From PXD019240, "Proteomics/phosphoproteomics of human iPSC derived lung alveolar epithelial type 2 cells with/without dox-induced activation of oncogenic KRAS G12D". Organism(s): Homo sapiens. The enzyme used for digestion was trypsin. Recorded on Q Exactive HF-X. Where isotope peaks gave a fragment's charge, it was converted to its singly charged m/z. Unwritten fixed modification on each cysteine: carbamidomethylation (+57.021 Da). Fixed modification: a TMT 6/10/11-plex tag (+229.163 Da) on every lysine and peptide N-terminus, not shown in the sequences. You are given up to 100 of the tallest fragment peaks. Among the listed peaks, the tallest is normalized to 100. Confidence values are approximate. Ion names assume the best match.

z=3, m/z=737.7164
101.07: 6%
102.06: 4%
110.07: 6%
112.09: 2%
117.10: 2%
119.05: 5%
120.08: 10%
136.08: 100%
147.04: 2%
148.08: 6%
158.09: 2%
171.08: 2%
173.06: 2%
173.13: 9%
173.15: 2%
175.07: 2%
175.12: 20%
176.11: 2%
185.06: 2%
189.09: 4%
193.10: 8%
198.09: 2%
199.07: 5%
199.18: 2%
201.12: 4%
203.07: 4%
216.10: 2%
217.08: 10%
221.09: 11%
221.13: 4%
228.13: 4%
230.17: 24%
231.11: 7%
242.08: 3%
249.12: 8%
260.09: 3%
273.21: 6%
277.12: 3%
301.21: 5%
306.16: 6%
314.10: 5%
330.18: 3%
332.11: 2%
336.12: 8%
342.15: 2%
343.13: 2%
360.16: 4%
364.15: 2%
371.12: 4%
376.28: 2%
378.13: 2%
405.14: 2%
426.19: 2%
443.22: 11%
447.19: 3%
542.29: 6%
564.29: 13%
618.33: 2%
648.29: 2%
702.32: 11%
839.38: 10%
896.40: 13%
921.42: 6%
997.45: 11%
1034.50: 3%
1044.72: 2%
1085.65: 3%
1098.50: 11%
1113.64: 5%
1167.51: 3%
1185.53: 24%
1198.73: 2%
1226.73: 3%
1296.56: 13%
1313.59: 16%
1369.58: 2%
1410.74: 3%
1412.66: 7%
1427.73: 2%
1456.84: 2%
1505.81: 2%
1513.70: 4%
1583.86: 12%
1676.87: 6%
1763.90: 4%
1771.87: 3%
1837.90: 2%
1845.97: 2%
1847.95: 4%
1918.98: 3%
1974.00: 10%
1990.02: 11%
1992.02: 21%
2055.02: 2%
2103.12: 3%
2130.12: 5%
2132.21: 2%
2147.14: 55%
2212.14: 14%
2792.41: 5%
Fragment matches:
- 175.12: y1+
- 564.29: y4+
- 921.42: y8+
- 1034.50: y9+
- 1505.81: y11+
- 1676.87: y13+
- 1763.90: y14+
- 301.21: b1+
- 158.09: y1-NH3+
- 1113.64: b7-CH4SO+
- 1226.73: b8-CH4SO+
- 1583.86: b12-CH4SO+
- 273.21: a1+
- 101.07: immonium Q
- 112.09: immonium R-NH3
- 120.08: immonium F
- 230.17: whole tag
Sequence: AM[Oxidation]SGNNKLGGQDFNQR
Reliability: very likely
Modifications: oxidation on M2; Monoisotopic mass: 2210.1268 Da; Precursor mass error: +0.3 ppm; Intensity explained: 18%; Taxon: Homo sapiens; Observed mass: 2210.127 Da; Order not fixed by the main ion series: G4-N5, N6-K7, G9-D12, F13-Q15